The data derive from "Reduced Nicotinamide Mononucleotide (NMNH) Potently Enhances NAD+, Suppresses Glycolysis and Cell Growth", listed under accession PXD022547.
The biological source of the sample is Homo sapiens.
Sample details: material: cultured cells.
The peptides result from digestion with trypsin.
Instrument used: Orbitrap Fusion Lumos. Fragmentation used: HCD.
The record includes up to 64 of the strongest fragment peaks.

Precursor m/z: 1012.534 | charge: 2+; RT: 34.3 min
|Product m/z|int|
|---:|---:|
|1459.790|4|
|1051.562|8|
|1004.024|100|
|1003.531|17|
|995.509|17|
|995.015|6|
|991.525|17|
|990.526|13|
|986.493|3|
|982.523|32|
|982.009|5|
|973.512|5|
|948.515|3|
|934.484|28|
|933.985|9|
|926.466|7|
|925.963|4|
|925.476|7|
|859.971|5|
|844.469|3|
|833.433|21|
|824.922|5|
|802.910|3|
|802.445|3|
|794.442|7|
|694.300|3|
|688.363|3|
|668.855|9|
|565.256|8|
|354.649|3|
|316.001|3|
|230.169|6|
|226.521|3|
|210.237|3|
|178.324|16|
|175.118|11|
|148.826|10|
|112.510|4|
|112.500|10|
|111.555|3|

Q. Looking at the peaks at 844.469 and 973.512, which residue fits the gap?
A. The gap is 129.043, which matches glutamate (E), residue mass 129.043.

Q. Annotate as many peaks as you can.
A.
175.118	y1 +R
565.256	y4 +QMM
694.300	y5 +E
1051.562	y6 +K(tmt)
668.855	y8(2+) +RE
833.433	y11(2+) +TVE
688.363	b4
844.469	b5 +R
973.512	b6 +E
1459.790	b8 +K(tmt)E
794.442	b9(2+) +Q
859.971	b10(2+) +M
925.476	b11(2+) +M
824.922	y11-17(2+)
1003.531	prec-18(2+)
1004.024	prec-17(2+)
230.169	intact tag

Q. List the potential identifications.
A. (tmt)-ETVEREK(tmt)EQMMR
Certainty: 99%

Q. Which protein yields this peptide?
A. Ezrin (EZR, P15311), residues 331 to 342.